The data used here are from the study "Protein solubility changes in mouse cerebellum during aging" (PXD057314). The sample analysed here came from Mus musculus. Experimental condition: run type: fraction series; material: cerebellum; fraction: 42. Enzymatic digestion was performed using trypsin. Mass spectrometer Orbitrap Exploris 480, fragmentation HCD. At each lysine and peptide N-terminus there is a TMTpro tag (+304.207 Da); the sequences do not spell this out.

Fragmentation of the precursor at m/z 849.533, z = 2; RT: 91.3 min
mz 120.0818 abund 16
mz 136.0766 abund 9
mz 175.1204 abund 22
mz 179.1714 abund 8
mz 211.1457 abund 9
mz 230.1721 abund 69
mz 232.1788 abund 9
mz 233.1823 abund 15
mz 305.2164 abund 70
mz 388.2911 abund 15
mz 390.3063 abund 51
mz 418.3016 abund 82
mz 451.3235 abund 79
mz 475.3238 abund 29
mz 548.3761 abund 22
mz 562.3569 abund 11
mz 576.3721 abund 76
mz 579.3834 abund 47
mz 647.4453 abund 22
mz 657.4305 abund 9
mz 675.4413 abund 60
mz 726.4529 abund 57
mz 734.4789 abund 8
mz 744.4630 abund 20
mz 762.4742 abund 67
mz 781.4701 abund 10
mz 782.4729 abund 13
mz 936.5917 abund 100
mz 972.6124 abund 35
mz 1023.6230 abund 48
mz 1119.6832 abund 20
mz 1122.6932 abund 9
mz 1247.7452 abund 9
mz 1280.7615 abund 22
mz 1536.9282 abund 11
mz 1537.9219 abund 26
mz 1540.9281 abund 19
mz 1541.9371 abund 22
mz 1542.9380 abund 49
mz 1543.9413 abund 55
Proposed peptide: IGTVSPLFQK - 99%
Mods: only the fixed ones | Molecular formula: C67[13C]14H134N14[15N]4O20 | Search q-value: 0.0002 | Source protein: Methionine--tRNA ligase, cytoplasmic (Mars1, Q68FL6) | Position in protein: 797-806 | Residues the ladder does not order: P6-L7
What each peak is:
* 120.0818 = imm(F)
* 211.1457 = internal PL
* 305.2164 = tag ion
* 390.3063 = a1
* 418.3016 = b1
* 451.3235 = y1
* 475.3238 = b2
* 548.3761 = a3
* 562.3569 = y2-NH3
* 576.3721 = b3
* 579.3834 = y2
* 647.4453 = a4
* 657.4305 = b4-H2O
* 675.4413 = b4
* 726.4529 = y3
* 734.4789 = a5
* 744.4630 = b5-H2O
* 762.4742 = b5
* 936.5917 = y5
* 972.6124 = b7
* 1023.6230 = y6
* 1119.6832 = b8
* 1122.6932 = y7
* 1247.7452 = b9
* 1280.7615 = y9